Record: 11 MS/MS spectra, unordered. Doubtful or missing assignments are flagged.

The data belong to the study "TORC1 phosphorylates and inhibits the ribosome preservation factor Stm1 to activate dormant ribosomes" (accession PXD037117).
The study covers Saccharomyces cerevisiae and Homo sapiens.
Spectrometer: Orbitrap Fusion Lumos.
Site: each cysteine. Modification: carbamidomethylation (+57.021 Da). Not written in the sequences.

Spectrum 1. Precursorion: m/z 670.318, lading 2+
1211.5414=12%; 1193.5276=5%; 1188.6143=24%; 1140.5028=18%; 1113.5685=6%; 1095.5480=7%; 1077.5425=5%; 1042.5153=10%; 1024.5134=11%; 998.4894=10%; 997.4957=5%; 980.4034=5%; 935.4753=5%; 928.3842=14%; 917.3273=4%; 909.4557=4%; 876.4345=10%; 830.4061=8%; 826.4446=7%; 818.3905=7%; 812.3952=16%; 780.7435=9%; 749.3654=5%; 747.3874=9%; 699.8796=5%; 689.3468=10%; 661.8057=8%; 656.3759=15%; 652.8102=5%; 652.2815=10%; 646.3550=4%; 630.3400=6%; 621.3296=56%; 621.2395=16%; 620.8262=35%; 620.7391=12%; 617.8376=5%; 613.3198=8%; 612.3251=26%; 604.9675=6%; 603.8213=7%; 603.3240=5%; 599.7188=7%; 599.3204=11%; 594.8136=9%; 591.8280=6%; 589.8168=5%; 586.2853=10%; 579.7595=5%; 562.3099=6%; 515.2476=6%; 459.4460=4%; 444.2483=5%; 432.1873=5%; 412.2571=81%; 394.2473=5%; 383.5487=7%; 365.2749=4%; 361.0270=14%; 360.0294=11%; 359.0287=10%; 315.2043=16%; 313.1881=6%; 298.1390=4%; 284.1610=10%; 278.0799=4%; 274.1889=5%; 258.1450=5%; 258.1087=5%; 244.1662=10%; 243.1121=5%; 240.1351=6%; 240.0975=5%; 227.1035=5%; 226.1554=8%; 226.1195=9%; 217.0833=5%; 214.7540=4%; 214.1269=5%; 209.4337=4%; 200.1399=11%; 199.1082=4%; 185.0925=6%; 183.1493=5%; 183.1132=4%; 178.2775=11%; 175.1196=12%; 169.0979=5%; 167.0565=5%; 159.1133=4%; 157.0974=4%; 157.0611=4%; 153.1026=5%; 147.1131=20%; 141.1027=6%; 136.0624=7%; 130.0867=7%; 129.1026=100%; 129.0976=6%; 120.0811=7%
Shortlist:
1. KASETS(ph)PFPPAK	more likely than not
2. KASET(ph)SPFPPAK	less likely
Observed mass: 1338.621 Da
Annotation, assuming the first:
129.1026,y1-H2O
412.2571,y4
621.3296,precursor-H3PO4++
147.1131,y1
1140.5028,y10
315.2043,y3
656.3759,y6
928.3842,b8
1211.5414,y11
1024.5134,b10-H3PO4
200.1399,b2
586.2853,b6-H3PO4
1042.5153,y10-H3PO4
830.4061,b8-H3PO4
661.8057,precursor-NH3++
120.0811,imm(F)
1095.5480,b11-H3PO4
826.4446,y8-H3PO4
130.0867,y1-NH3
1113.5685,y11-H3PO4
1193.5276,b11
394.2473,y4-H2O
183.1132,b2-NH3

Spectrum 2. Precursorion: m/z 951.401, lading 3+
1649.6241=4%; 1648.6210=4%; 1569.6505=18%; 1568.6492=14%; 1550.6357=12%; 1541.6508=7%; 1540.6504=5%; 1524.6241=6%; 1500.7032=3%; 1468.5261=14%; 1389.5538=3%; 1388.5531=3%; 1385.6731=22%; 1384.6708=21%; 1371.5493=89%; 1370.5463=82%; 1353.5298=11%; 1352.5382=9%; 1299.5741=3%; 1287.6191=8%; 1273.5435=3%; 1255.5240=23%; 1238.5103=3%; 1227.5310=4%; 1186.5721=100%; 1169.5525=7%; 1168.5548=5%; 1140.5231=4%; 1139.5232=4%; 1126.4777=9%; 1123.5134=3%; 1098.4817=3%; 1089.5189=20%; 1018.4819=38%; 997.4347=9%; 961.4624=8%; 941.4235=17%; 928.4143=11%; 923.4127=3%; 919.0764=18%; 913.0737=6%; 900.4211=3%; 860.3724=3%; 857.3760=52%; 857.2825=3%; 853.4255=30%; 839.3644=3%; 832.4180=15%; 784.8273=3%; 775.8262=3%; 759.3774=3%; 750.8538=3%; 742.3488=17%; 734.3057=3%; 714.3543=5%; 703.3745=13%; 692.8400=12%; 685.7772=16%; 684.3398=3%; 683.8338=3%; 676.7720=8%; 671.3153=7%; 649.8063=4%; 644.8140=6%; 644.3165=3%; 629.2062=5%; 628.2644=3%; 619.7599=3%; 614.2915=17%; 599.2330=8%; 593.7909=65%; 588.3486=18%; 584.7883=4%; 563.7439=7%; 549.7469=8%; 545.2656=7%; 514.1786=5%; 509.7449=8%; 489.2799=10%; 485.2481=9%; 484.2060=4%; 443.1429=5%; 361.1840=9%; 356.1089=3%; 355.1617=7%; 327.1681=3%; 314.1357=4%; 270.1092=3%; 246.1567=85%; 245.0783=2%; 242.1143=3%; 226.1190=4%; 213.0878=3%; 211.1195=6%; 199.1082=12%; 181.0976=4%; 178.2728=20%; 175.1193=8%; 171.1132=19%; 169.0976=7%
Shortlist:
1. ARQEEGADAS(ph)EEDPTPAGEEDVKDAR	almost certain
Explained intensity: 80% | Bonds covered: 19 of 25 | Observed mass: 2851.181 Da
Annotation:
1186.5721,y11
1371.5493,b13-H3PO4 isotope
246.1567,y2
1370.5463,b13-H3PO4
593.7909,y11++
857.3760,b8
1018.4819,y9
1255.5240,b12-H3PO4
1385.6731,y13 isotope
1384.6708,y13
1089.5189,y10
171.1132,int. PT-CO
1569.6505,b15-H3PO4 isotope
588.3486,y5
742.3488,b7
614.2915,b5
685.7772,b13-H3PO4++
832.4180,y7
1568.6492,b15-H3PO4
1468.5261,b13
703.3745,y6
199.1082,int. PT
692.8400,y13++
928.4143,b9
489.2799,y4
1126.4777,b11-H3PO4
997.4347,b10-H3PO4
485.2481,b4
361.1840,y3
599.2330,int. PAGEED
1287.6191,y12
961.4624,y8
509.7449,y9++
175.1193,y1
563.7439,b11-H3PO4++
545.2656,y10++
671.3153,b6
1169.5525,y11-NH3
355.1617,int. PAGE
169.0976,int. PA
211.1195,b2-NH3
1168.5548,y11-H2O
714.3543,a7
226.1190,int. PAG
1649.6241,b15-H2O isotope
484.2060,int. PAGEE
584.7883,y11-H2O++
181.0976,y3++
1648.6210,b15-H2O
314.1357,int. DPT
628.2644,b12-H3PO4++
784.8273,b15-H3PO4++
734.3057,b14-H3PO4++
644.3165,y12++
684.3398,y13-H2O++ isotope
213.0878,int. DP
839.3644,b8-H2O
683.8338,y13-H2O++
327.1681,int. TPAG
900.4211,a9
245.0783,int. ED

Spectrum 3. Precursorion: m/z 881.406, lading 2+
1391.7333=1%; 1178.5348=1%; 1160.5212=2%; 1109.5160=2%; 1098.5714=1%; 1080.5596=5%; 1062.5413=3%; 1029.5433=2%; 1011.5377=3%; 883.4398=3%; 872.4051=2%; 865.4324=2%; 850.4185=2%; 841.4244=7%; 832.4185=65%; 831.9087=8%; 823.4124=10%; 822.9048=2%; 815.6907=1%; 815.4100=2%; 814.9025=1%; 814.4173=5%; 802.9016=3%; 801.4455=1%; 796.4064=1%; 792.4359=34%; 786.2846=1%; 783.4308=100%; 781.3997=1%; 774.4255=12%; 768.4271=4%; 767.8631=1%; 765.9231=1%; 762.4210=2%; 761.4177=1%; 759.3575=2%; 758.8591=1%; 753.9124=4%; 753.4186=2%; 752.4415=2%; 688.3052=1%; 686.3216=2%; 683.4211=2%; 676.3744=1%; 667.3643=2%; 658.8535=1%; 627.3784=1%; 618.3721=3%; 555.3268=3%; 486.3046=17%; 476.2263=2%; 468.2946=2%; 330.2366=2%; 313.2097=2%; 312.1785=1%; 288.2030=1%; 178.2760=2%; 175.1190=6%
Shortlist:
1. SQDQARKS(ph)KS(ph)PTLR	about even
2. S(ph)QDQARKSKS(ph)PTLR	about even
Observed mass: 1760.797 Da
Annotation, assuming the first:
832.4185,precursor-H3PO4++
486.3046,y4
175.1190,y1
814.4173,b7
883.4398,b8-H3PO4
555.3268,y5-H3PO4
1011.5377,b9-H3PO4
872.4051,precursor-H2O++
683.4211,y6-H3PO4
815.4100,b7 isotope
1109.5160,b9
667.3643,y11-H3PO4++
686.3216,b6
850.4185,y7-H3PO4
468.2946,y4-H2O
796.4064,b7-H2O
781.3997,y6
1178.5348,b10-H3PO4
288.2030,y2

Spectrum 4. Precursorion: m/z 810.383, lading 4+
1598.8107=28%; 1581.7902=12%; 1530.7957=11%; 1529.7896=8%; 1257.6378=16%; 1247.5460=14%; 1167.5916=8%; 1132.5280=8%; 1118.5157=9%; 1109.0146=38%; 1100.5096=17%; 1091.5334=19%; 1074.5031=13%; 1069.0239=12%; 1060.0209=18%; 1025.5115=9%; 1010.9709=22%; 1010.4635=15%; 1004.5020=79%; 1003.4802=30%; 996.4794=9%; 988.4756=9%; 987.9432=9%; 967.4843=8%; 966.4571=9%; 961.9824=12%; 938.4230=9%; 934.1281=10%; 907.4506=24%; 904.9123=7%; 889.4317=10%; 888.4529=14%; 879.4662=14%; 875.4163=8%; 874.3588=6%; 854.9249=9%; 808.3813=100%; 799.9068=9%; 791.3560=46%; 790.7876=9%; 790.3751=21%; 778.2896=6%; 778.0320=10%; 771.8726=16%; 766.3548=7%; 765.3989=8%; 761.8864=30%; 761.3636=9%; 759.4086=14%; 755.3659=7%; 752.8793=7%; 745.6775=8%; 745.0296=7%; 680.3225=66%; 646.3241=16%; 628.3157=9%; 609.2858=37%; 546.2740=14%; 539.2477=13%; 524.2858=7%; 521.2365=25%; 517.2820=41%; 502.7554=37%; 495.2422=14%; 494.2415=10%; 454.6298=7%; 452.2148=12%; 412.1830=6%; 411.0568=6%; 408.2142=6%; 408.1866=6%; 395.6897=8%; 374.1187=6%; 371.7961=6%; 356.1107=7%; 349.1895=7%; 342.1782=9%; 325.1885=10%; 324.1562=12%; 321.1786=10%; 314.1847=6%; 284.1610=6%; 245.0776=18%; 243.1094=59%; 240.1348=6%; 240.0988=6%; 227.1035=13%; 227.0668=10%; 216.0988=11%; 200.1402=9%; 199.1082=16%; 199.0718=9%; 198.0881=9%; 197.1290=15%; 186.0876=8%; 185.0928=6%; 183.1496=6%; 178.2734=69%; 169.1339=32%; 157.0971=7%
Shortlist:
1. GGQVSLTVHGTQQVHS(ph)PPEQSPVQANSSSSK	highly likely
Explained intensity: 62% | Bonds covered: 15 of 30 | Observed mass: 3237.503 Da
Annotation:
808.3813,y8
1004.5020,y10
680.3225,y7
243.1094,b3
791.3560,y8-NH3
1109.0146,b21-H2O++
609.2858,y6
502.7554,y10++
169.1339,int. PV-CO
1598.8107,b16-H3PO4
907.4506,y9
1010.9709,b19++ isotope
790.3751,y8-H2O
1091.5334,y11
199.1082,int. PE-CO
771.8726,y15++
1010.4635,b19++
197.1290,int. PV
879.4662,b9
495.2422,y5
546.2740,y11++
539.2477,int. PPEQS
227.1035,int. PE
1074.5031,b20++
1069.0239,b21-H3PO4++
324.1562,int. PPE
452.2148,int. PPEQ
1530.7957,b15 isotope
216.0988,int. QS
889.4317,y9-H2O
321.1786,y3
325.1885,int. PVQ
778.0320,b22+++
494.2415,y10-NH3++
342.1782,b4
988.4756,y19-H3PO4++
799.9068,b16-H3PO4++
966.4571,y27+++
198.0881,int. QS-H2O
1025.5115,b20-H3PO4++
395.6897,y8-H2O++
186.0876,int. GQ
765.3989,b15++
1529.7896,b15
745.6775,b21+++
524.2858,b6-H2O
157.0971,int. SP-CO
284.1610,int. SPV
408.2142,y4
314.1847,a4
185.0928,int. SP
412.1830,b5-NH3

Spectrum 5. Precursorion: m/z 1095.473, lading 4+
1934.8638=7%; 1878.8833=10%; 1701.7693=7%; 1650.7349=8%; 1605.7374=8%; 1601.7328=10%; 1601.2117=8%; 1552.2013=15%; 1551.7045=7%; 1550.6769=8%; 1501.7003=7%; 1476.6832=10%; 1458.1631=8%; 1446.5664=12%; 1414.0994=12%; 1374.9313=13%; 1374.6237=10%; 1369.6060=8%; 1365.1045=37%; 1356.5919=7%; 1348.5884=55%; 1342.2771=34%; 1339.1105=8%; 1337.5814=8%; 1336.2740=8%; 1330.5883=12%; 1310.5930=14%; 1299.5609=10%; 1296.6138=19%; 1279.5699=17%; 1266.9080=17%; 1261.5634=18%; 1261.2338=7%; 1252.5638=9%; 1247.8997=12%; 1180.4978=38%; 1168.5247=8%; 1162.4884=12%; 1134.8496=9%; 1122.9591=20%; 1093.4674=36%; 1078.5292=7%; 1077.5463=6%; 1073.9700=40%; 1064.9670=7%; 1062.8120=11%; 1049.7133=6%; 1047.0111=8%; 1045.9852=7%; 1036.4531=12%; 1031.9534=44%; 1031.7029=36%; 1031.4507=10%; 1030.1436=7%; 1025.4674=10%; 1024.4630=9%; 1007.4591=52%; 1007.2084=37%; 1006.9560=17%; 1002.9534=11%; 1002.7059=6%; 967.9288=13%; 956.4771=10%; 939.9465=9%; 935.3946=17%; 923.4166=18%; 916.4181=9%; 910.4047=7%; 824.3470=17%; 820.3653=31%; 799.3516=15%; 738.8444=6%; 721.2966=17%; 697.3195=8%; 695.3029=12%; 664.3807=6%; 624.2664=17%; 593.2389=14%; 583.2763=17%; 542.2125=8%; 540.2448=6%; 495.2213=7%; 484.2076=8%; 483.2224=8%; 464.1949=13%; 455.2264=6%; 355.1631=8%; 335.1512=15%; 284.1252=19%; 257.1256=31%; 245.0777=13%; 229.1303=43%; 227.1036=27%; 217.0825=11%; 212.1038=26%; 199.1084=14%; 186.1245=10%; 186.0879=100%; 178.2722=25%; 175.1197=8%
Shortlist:
1. GGAAPEGPNEAEVTSGKPEQEVPDAEEEKS(ph)VSGTDVQEECR	highly likely
Explained intensity: 56% | Bonds covered: 18 of 40 | Observed mass: 4377.863 Da
Annotation:
186.0879,b3
1348.5884,y12-H3PO4
229.1303,a4
1073.9700,y19-H3PO4++
1180.4978,y10
1365.1045,y24-H3PO4++
1093.4674,y9
820.3653,y6
257.1256,b4
227.1036,int. PE
212.1038,int. PN
1122.9591,y19++
284.1252,int. PEG
1261.5634,y11-H2O
624.2664,int. PEGPNE
721.2966,y5
935.3946,y7
1279.5699,y11
583.2763,int. PEQEV
1552.2013,y28-H3PO4++ isotope
335.1512,y2
593.2389,y4
199.1084,int. PE-CO
967.9288,y17-H3PO4++
1374.9313,y37+++
464.1949,y3
1446.5664,y12
1036.4531,y8
1414.0994,y24++
217.0825,int. TD
1476.6832,y13-H3PO4
1299.5609,y35+++
186.1245,int. GK
484.2076,int. PEQE
542.2125,int. PDAEE
483.2224,b6
355.1631,int. PEQ
175.1197,y1
1550.6769,b30++
1458.1631,b29-H2O++
1605.7374,y14-H3PO4
1934.8638,y17-H3PO4
1551.7045,y28-H3PO4++
495.2213,int. PEGPN
1501.7003,b30-H3PO4++
455.2264,a6
540.2448,b7
738.8444,y13-H3PO4++

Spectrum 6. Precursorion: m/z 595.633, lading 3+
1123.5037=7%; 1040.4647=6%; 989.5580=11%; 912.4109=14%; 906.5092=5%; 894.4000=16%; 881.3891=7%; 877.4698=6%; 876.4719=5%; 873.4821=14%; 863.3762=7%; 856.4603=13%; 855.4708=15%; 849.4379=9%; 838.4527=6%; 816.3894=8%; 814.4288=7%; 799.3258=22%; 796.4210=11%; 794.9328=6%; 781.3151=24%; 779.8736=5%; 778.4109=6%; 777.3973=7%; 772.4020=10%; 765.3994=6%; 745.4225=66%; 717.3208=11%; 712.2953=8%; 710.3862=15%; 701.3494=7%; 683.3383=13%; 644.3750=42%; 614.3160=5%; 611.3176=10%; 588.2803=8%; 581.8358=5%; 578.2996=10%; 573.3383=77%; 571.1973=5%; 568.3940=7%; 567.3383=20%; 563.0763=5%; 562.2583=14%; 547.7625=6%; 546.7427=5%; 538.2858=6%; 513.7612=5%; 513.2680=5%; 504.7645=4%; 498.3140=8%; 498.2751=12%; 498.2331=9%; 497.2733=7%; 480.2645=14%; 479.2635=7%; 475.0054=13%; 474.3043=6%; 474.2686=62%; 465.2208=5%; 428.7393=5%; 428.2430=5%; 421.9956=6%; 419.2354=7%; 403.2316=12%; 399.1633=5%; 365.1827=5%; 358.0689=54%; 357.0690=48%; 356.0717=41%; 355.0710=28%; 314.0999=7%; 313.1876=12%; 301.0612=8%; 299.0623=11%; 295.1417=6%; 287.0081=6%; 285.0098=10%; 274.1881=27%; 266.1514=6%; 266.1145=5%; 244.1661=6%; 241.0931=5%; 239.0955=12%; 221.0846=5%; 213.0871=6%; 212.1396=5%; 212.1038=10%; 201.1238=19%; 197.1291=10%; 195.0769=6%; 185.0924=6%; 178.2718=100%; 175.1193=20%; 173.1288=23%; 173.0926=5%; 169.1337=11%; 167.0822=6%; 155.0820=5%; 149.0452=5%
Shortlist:
1. KSSS(ph)LESLQTAVAEVR	about even
2. KS(ph)SSLESLQTAVAEVR	less likely
3. KSS(ph)SLESLQTAVAEVR	less likely
Observed mass: 1783.877 Da
Annotation, assuming the first:
573.3383,y5
745.4225,y7
474.2686,y4
644.3750,y6
274.1881,y2
781.3151,b7-H2O
799.3258,b7
175.1193,y1
894.4000,b8-H2O
855.4708,y8-H2O
562.2583,b10-H2O++
912.4109,b8
873.4821,y8
856.4603,y8-NH3
403.2316,y3
712.2953,b6
1123.5037,b10-H2O
814.4288,b8-H3PO4
701.3494,b7-H3PO4
1040.4647,b9
428.7393,y8-H2O++ isotope
614.3160,b6-H3PO4
428.2430,y8-H2O++

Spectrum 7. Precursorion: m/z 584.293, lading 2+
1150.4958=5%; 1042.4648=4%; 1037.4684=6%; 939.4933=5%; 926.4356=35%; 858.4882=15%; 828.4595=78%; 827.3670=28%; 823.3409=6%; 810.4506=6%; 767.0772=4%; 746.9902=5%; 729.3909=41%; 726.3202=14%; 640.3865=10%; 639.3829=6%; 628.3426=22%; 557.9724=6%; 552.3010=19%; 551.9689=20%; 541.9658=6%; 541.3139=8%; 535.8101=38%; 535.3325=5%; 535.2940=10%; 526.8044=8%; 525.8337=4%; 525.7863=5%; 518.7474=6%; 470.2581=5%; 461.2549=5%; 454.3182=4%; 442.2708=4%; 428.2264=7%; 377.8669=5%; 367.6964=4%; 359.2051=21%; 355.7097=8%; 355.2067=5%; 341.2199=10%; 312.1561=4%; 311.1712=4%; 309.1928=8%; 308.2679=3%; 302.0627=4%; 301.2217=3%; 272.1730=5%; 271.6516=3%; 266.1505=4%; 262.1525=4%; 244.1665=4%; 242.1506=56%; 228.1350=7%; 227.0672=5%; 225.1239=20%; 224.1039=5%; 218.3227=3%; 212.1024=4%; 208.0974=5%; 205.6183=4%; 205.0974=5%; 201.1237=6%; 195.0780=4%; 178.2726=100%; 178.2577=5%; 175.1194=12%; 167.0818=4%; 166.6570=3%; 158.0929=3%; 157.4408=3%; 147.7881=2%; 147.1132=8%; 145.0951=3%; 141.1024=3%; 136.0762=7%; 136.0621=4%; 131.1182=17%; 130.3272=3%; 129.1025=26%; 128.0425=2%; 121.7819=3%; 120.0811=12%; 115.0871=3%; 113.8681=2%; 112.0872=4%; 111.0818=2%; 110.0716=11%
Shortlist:
1. IQVTSLS(ph)PSR	almost certain
Explained intensity: 43% | Bonds covered: 6 of 9 | Observed mass: 1166.571 Da
Annotation:
828.4595,y8-H3PO4
242.1506,b2
729.3909,y7-H3PO4
926.4356,y8
827.3670,y7
628.3426,y6-H3PO4
359.2051,y3
225.1239,b2-NH3
726.3202,y6
175.1194,y1
341.2199,b3
541.3139,y5-H3PO4
428.2264,y4-H3PO4
228.1350,int. QV
201.1237,int. VT
518.7474,y9-H2O++
1037.4684,y9-NH3
112.0872,imm(R-NH3)
442.2708,b4
262.1525,y2
158.0929,y1-NH3

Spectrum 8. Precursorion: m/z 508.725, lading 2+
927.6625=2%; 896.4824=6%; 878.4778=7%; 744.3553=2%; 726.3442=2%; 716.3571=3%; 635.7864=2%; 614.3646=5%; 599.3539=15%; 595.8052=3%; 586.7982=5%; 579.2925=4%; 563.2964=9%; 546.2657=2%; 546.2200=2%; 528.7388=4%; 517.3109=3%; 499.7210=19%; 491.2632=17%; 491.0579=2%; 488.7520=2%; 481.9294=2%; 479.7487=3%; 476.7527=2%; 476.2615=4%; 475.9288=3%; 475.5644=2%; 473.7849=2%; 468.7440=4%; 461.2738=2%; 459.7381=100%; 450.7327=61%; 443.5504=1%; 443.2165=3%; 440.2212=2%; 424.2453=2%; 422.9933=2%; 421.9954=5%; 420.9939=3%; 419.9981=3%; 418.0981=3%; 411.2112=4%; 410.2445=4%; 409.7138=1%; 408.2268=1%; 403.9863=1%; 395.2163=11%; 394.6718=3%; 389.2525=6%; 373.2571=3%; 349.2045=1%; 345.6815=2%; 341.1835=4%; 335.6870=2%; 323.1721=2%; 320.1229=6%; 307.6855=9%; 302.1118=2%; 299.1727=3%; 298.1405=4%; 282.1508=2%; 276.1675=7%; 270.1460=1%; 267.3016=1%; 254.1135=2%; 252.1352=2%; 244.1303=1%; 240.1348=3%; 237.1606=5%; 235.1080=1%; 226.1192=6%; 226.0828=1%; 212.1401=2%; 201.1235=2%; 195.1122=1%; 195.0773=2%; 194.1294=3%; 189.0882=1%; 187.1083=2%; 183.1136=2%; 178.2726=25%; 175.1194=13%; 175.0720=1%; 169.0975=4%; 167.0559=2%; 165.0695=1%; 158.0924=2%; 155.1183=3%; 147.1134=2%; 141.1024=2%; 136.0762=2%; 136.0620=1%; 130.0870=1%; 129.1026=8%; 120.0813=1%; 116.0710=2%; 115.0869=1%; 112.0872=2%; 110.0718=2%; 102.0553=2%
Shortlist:
1. LS(ph)GTSGSATR	about even
2. LSGT(ph)SGSATR	less likely
3. LSGTS(ph)GSATR	less likely
Observed mass: 1015.435 Da
Annotation, assuming the first:
459.7381,precursor-H3PO4++
499.7210,precursor-H2O++
491.2632,y5
175.1194,y1
276.1675,y2
341.1835,b4-H3PO4
240.1348,b3-H3PO4
183.1136,b2-H3PO4
744.3553,b9-H3PO4
112.0872,imm(R-NH3)
158.0924,y1-NH3

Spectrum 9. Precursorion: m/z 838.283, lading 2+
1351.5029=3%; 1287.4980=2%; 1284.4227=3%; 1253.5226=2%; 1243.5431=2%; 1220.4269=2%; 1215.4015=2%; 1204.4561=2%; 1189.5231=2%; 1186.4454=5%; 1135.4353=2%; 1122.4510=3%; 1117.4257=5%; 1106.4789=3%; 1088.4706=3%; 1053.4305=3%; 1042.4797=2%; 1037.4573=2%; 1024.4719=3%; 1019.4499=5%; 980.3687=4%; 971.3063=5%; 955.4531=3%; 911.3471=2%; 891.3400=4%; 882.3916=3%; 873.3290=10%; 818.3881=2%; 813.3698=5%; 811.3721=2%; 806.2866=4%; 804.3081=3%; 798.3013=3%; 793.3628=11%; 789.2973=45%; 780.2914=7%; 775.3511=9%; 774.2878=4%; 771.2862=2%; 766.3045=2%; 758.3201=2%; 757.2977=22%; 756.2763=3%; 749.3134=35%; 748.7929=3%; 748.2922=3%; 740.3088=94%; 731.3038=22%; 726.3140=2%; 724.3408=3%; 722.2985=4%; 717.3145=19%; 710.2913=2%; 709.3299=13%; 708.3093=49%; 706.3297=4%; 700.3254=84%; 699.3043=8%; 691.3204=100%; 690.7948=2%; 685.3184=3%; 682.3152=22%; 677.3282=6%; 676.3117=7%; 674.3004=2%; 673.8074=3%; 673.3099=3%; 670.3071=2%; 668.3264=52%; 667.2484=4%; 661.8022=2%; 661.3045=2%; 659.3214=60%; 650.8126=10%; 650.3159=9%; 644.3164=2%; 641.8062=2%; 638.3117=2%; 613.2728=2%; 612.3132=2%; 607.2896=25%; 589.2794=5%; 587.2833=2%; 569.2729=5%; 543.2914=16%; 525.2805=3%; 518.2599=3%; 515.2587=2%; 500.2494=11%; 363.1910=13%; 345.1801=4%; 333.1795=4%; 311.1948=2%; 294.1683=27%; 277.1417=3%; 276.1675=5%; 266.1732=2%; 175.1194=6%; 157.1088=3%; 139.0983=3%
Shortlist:
1. RHS(ph)HS(ph)HSPM(ox)S(ph)TR	about even
2. RHS(ph)HS(ph)HS(ph)PM(ox)STR	about even
Observed mass: 1674.551 Da
Annotation, assuming the first:
789.2973,precursor-H3PO4++
294.1683,b2
363.1910,b3-H3PO4
500.2494,b4-H3PO4
676.3117,y6-H3PO4
175.1194,y1
1117.4257,y9-H3PO4
276.1675,y2
589.2794,y5-H3PO4
971.3063,b7-H2O
813.3698,y7-H3PO4
667.2484,b5-H3PO4
806.2866,precursor-CH4SO++
891.3400,b7-H3PO4
980.3687,y8-H3PO4
774.2878,y6
804.3081,b6-H3PO4
1284.4227,y10-H3PO4
277.1417,b2-NH3
157.1088,y1-H2O
756.2763,y6-H2O
911.3471,y7
710.2913,y6-CH4SO
266.1732,a2
1135.4353,b9-H3PO4
1215.4015,y9

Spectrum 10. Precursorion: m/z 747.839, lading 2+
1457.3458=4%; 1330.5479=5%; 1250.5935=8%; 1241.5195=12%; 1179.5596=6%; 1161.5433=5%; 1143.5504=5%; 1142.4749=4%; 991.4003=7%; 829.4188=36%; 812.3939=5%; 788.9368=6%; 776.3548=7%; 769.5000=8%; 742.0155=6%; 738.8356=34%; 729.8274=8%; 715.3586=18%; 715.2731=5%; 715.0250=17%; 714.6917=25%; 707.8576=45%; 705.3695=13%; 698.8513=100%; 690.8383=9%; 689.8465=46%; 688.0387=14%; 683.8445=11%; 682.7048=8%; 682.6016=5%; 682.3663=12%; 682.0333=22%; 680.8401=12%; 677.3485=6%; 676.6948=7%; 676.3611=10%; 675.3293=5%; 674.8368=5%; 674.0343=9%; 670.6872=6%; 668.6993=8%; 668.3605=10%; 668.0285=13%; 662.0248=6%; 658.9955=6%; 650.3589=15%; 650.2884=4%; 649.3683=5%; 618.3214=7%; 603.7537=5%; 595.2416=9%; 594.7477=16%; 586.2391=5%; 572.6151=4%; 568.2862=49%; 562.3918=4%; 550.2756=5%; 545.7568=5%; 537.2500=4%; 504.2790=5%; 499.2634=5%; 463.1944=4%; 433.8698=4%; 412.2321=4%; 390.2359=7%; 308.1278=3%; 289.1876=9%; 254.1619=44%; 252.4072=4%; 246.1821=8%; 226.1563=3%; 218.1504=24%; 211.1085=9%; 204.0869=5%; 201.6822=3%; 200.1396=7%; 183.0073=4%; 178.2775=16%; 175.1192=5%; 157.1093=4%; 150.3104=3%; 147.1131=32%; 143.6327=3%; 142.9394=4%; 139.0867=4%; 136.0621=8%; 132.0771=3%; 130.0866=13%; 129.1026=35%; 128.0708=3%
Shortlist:
1. RPSASS(ph)PNNNTAAK	highly likely
Explained intensity: 47% | Bonds covered: 10 of 13 | Observed mass: 1493.663 Da
Annotation:
698.8513,precursor-H3PO4++
568.2862,b6-H3PO4
254.1619,b2
829.4188,y8
129.1026,y1-H2O
738.8356,precursor-H2O++
147.1131,y1
218.1504,y2
594.7477,b11-H2O++
130.0866,y1-NH3
1241.5195,y12
595.2416,b11-NH3++
289.1876,y3
1250.5935,b13-H3PO4
200.1396,y2-H2O
991.4003,b9
390.2359,y4
618.3214,y6
1179.5596,b12-H3PO4
603.7537,b11++
499.2634,b5
812.3939,y8-NH3
1143.5504,y12-H3PO4
504.2790,y5
1330.5479,b13-H2O
412.2321,b4

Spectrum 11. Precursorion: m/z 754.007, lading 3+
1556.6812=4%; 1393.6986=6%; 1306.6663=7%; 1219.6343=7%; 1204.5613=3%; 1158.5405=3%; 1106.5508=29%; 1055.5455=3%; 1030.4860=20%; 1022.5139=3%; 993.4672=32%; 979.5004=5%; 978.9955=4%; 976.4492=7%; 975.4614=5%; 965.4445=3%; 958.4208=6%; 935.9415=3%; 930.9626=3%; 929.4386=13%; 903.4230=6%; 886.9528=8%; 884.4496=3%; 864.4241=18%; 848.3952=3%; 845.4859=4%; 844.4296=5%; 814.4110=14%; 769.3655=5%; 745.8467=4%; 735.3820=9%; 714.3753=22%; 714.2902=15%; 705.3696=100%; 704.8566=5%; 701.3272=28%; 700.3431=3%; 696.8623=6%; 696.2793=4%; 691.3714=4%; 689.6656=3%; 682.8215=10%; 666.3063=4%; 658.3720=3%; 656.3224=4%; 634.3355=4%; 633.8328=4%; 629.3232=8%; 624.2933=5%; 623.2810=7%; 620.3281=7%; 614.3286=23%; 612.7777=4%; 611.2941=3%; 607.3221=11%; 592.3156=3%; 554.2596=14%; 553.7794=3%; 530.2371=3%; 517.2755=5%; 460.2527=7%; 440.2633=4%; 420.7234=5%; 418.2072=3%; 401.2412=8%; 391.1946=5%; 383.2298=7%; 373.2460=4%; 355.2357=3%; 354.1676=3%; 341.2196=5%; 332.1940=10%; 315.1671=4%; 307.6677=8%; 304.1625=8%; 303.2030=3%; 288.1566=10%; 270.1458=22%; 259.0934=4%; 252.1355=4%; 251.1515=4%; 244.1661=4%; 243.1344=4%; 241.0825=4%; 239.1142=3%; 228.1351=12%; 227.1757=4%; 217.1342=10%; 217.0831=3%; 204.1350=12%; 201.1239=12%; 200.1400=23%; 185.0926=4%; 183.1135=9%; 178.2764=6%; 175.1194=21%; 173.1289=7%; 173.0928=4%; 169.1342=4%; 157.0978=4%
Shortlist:
1. NLIQHNNS(ph)TQTDIFYTDR	highly likely
2. NLIQHNNST(ph)QTDIFYTDR	less likely
Explained intensity: 19% | Bonds covered: 10 of 17 | Observed mass: 2258.999 Da
Annotation, assuming the first:
701.3272,y5
200.1400,a2
175.1194,y1
1030.4860,y8
814.4110,y6
554.2596,y4
929.4386,y7
228.1351,b2
391.1946,y3
341.2196,b3
355.2357,int. LIQ
1158.5405,y9